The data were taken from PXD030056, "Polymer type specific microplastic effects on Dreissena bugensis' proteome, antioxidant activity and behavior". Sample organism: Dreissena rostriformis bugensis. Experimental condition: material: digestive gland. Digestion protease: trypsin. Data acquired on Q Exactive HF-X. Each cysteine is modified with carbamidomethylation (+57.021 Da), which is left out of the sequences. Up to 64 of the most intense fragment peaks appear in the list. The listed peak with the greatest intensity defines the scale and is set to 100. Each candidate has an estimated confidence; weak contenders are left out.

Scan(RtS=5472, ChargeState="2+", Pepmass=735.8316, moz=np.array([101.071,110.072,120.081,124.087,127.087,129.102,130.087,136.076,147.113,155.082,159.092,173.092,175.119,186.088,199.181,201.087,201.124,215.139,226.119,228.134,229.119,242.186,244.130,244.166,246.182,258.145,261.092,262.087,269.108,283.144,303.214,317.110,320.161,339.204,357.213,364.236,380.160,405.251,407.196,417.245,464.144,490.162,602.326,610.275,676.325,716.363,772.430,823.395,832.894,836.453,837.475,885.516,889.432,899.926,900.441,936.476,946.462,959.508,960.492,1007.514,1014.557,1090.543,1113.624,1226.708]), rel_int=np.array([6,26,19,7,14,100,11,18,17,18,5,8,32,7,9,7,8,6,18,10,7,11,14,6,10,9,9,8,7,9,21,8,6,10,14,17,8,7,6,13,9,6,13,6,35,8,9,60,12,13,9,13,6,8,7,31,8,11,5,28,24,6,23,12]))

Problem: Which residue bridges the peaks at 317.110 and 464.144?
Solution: A residue mass of 147.035, that of methionine (M) with oxidation, matches the observed gap of 147.034.

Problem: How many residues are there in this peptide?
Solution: The peptide is 13 residues long.

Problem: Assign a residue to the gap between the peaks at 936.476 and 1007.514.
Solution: That is a gap of 71.038, so it matches alanine (A) (residue mass 71.037).

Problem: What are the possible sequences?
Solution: {"DSNM(ox)ALFGSDLER": "confident, 99%"}

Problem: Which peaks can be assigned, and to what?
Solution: 823.395 y7 | 676.325 y6 | 175.119 y1 | 936.476 y8 | 1007.514 y9 | 120.081 imm F | 417.245 y3 | 464.144 b4 | 317.110 b3
Probably mixed in: DKLVELQENLIR, charge 2, m/z 735.42; its peaks: 244.130 b2 | 357.213 b3 | 772.430 y6 | 885.516 y7 | 1014.557 y8 | 1113.624 y9 | 1226.708 y10